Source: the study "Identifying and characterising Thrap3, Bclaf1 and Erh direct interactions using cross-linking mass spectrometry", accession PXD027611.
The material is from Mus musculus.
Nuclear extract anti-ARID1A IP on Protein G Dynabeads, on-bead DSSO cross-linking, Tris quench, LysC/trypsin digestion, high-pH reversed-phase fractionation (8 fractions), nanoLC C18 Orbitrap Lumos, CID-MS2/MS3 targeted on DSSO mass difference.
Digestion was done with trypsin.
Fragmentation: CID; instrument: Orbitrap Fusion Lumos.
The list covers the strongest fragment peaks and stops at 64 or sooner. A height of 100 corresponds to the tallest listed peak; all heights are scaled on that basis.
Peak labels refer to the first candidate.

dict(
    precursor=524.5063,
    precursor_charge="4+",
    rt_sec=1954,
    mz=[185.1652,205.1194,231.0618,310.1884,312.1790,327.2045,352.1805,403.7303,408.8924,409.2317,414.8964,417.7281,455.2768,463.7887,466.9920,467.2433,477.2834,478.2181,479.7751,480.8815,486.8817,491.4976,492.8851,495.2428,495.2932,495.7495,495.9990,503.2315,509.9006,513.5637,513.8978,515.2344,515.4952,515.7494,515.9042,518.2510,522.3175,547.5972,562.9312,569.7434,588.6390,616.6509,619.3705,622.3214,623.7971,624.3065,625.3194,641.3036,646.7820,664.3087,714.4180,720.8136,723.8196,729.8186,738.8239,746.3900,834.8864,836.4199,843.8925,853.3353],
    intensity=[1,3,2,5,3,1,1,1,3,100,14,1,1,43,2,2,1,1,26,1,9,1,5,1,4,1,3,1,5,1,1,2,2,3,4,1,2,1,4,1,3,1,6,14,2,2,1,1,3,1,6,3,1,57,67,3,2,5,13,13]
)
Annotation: y2 at 312.1790; y3 at 409.2317; y3^2 at 205.1194; y4 at 522.3175; y5 at 619.3705; y5^2 at 310.1884; y11^3 at 414.8964; y15^3 at 588.6390; y16^3 at 622.3214; y16^4 at 466.9920; y17^4 at 495.7495; b2 at 231.0618; b7 at 853.3353; b9^2 at 569.7434; b11^2 at 646.7820; b13^2 at 738.8239; b13^3 at 492.8851; b15^2 at 843.8925; b15^3 at 562.9312; b13-18^2 at 729.8186; b15-18^2 at 834.8864; y16^4+i at 467.2433; y17^4+i at 495.9990
Proposed sequence: DDTSRYDERPGPSPLPHR
Match probability: 0.99
Runners-up: none
Modifications: none; Molecular formula: C88H135N29O31; Mass error: +3.9 ppm; Intensity explained: 69%; Protein: U1 small nuclear ribonucleoprotein 70 kDa (Snrnp70, Q62376); Position in protein: 214-231; Precursor neutral mass: 2093.996 Da; Stretches of unproven order: S4-D7, E8-R9, P10-G11, P12-S13, H17-R18